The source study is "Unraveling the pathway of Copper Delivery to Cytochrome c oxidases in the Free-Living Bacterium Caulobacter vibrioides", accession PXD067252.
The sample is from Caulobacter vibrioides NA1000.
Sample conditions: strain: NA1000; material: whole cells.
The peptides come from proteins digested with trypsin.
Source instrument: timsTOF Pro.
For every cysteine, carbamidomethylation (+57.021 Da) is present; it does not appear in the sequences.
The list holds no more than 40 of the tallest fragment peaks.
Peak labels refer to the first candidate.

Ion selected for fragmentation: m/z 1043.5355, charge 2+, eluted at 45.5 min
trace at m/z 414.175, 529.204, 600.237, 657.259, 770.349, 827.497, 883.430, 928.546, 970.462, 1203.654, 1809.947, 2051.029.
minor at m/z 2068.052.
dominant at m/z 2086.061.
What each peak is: y7 (827.497) | y8 (928.546) | y11 (1203.654) | y17 (1809.947) | b3 (414.175) | b4 (529.204) | b5 (600.237) | b6 (657.259) | b7 (770.349) | b8 (883.430) | b9 (970.462) | precursor (2086.061)
Candidates:
1. EFHDAGLLSGMTPLTVLER (prob. 99%)
Mods: none
Matched intensity: 90%
Backbone bonds with an ion: 10 of 18
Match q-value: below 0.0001
Taxon: Caulobacter vibrioides
Neutral mass: 2085.056 Da
Stretches of unproven order: E1-F2, G10-M11, P13-R19